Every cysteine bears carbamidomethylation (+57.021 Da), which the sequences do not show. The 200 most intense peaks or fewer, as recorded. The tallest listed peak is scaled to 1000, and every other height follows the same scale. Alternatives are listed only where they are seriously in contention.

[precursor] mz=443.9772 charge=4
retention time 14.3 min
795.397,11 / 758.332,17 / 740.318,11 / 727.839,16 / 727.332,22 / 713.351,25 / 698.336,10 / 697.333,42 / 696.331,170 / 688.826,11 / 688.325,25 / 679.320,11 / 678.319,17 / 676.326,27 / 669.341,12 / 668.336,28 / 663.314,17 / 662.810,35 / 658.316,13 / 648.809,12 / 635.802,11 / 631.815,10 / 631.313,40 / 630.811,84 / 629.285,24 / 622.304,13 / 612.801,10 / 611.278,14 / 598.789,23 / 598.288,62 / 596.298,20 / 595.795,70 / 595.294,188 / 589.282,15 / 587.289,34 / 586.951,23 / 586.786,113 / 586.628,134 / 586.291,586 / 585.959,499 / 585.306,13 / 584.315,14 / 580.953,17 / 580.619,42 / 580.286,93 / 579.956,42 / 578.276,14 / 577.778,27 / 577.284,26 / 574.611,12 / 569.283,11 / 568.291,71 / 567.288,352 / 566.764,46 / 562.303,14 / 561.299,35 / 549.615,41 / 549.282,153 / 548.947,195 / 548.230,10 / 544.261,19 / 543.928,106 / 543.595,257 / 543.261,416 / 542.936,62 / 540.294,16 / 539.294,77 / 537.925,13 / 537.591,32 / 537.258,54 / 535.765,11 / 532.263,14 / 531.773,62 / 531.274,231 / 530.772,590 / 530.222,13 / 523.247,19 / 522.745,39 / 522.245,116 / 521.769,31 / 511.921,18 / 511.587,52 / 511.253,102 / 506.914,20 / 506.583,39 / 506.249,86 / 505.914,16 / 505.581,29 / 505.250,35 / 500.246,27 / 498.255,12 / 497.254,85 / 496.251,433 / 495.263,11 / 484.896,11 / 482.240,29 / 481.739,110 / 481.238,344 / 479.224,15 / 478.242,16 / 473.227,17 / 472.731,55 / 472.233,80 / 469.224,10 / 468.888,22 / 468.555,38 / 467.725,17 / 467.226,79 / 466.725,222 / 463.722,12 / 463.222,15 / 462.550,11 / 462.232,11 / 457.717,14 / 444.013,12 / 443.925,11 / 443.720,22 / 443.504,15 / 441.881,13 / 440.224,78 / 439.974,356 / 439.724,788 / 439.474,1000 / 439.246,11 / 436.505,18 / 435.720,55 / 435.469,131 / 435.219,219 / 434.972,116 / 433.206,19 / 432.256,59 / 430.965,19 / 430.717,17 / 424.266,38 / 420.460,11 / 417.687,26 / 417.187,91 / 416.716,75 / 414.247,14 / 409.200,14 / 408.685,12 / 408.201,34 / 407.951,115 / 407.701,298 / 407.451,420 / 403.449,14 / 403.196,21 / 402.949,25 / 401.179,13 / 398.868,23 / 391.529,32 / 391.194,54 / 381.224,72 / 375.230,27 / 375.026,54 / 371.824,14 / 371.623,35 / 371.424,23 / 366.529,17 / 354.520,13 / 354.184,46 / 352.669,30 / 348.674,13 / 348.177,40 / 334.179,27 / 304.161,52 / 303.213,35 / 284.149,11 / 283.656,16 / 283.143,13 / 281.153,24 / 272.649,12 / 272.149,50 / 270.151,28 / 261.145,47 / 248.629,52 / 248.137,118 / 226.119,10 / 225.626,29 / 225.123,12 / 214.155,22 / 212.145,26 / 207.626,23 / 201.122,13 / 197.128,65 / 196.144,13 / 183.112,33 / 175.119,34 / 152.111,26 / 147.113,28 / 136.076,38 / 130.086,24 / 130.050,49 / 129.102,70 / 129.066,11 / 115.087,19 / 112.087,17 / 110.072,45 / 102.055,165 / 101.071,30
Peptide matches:
1. VPPASPSSHSLAPPSGER	moderate
Precursor neutral mass: 1771.880 Da
Assigned peaks:
102.055 immonium E
110.072 immonium H
112.087 immonium R-NH3
175.119 y1+
197.128 b2+
304.161 y2+
348.177 y7-H2O++
348.674 y7-NH3++
430.717 b9++
439.474 prec-H2O++++
439.724 prec-NH3++++
439.974 prec-NH3++++ 13C
440.224 prec-NH3++++ 13C2
521.769 b11-H2O++
530.772 b11++
531.274 b11++ 13C
531.773 b11++ 13C2
569.283 y11++
612.801 y12++
696.331 y7-NH3+
697.333 y7-NH3+ 13C
698.336 y7-NH3+ 13C2
713.351 y7+

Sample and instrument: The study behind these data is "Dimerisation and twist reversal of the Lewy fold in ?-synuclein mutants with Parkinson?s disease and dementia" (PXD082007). organism=Homo sapiens. Conditions of this sample: material: brain; extract: sarkosyl-insoluble fraction; clinical group: Parkinson's disease; method: label-free LC-MS/MS, Q Exactive Plus. Digested with trypsin. Fragmentation was done with HCD.